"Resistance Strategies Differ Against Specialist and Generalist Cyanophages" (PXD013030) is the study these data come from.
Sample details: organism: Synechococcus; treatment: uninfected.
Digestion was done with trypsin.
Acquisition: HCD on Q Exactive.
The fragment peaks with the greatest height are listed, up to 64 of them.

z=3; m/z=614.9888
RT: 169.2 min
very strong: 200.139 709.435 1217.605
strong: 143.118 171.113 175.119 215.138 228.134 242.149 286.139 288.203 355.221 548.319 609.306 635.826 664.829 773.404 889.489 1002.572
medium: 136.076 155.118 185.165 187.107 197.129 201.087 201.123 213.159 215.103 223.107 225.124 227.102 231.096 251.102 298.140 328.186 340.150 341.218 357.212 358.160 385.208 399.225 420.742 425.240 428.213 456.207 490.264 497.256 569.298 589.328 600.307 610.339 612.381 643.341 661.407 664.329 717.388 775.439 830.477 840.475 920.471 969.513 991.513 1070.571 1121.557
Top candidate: VADVLQPEAFYLNAHR
How sure: 99%
Not ruled out: none found
Modifications: none
Formula: C84H127N23O24
Precursor error: +1.2 ppm
Intensity explained: 34%
Cleavages seen: 10 of 15
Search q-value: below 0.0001
Order not shown by the fragments: V1-A2, L5-Q6, P7-E8, N13-H15
Explained peaks: 175.12 [y1+] | 497.26 [y4+] | 610.34 [y5+] | 773.40 [y6+] | 920.47 [y7+] | 991.51 [y8+] | 1217.61 [y10+] | 609.31 [y10++] | 171.11 [b2+] | 286.14 [b3+] | 385.21 [b4+] | 664.33 [y11-H2O++] | 143.12 [a2+] | 357.21 [a4+] | 298.14 [internal PEA] | 328.19 [internal DVL] | 341.22 [internal VLQ] | 399.23 [internal ADVL] | 136.08 [Y immonium] | 664.83 [y11-H2O++ M+1]